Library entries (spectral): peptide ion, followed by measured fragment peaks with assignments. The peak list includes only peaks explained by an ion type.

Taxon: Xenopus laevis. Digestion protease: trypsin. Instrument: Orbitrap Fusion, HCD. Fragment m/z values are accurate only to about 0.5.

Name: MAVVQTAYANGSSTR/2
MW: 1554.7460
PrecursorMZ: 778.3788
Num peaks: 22
136.18 20 imm. Y
175.13 59 y1 or a2
203.03 41 b2
258.08 17 y2-H2O
259.09 17 y2-NH3
302.04 100 b3
401.19 28 b4
507.28 22 y5
621.35 22 y6
692.37 27 y7
855.33 36 y8
856.39 24 y8 13C
926.44 44 y9
927.52 33 y9 13C
1027.50 55 y10
1028.58 32 y10 13C
1155.55 59 y11
1156.39 23 y11 13C
1254.64 53 y12
1255.51 18 y12 13C
1280.47 12 b13
1336.80 6 y13-NH3
ID confidence: very strong

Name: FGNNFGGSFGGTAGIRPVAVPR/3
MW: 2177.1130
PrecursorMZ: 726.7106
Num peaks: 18
175.10 4 y1
205.12 4 b2
255.16 4 y2-NH3
272.21 4 y2
319.22 5 b3
371.27 4 y3
416.09 4 b4-NH3
433.10 4 b4
580.18 4 b5
597.61 8 y12 2+
626.12 11 y13 2+
638.47 4 y6
699.59 14 y14 2+
771.73 30 y16 2+
800.21 100 y17 2+
873.73 28 y18 2+
930.71 11 y19 2+
1016.38 6 y21 2+
ID confidence: very strong

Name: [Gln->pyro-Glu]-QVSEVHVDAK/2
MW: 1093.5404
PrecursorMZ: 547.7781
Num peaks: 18
129.06 63 y1-H2O
147.14 39 y1
183.19 23 a2
201.06 27 y2-NH3
218.18 100 y2
285.18 18 y5 2+
333.20 17 y3
399.06 15 a4 or y7 2+
432.12 26 y4
442.87 20 y8 2+
569.27 40 y5
570.24 19 y5 13C
663.24 17 b6
668.24 14 y6
762.37 10 b7
877.35 39 b8
878.45 24 b8 13C
884.54 13 y8
ID confidence: very strong

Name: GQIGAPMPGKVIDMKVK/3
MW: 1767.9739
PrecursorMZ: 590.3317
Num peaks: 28
129.07 48 y1-H2O
147.03 16 y1
169.12 39 b2-NH3
186.09 100 b2
229.06 22 y2-NH3
356.17 6 b4
357.16 10 y3-NH3
505.25 16 y4
557.95 72 y10 2+
620.24 8 y5
623.44 14 y11 2+
671.95 41 y12 2+
707.58 14 y13 2+
733.31 10 y6
736.11 46 y14 2+
792.61 34 y15 2+
999.58 5 y9-H2O
1017.60 13 y9
1097.55 6 y10-NH3
1098.51 4 y10-NH3 13C
1114.64 46 y10
1115.61 31 y10 13C
1227.65 3 y11-H2O
1245.74 2 y11
1246.63 3 b13-H2O
1342.78 4 y12
1343.91 4 y12 13C
1413.80 1 y13
ID confidence: very strong

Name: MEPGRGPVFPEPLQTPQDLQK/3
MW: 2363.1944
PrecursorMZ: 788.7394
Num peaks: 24
129.04 76 y1-H2O
147.05 36 y1
233.10 59 a2
261.14 39 b2
486.16 26 b9 2+ or y4-NH3
503.19 48 y4
584.31 48 y10 2+
648.06 23 b12 2+
728.40 100 y6
729.42 60 y6 13C
824.36 32 b8
829.41 63 y7
830.33 42 y7 13C
957.49 60 y8
971.48 99 b9
972.45 47 b9 13C
1052.64 55 y19 2+
1068.58 23 b10
1167.77 59 y10
1197.52 74 b11
1393.75 16 y12
1716.77 2 b16-NH3
1775.90 2 y16-H2O
1844.00 4 b17-H2O
ID confidence: very strong

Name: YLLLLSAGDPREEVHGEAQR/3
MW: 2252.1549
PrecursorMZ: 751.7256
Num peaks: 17
136.00 23 imm. Y
175.08 6 y1
249.16 12 a2
277.14 19 b2
286.21 6 y2-NH3
390.24 13 b3
598.31 8 b5-H2O
654.43 100 y11 2+
729.24 9 b13 2+
745.90 10 p-H2O 3+
775.98 10 y14 2+
819.50 15 y15 2+
875.95 22 y16 2+ or b16 2+
932.55 23 y17 2+
988.87 18 y18 2+
1307.53 2 y11
1457.91 3 b13
ID confidence: very strong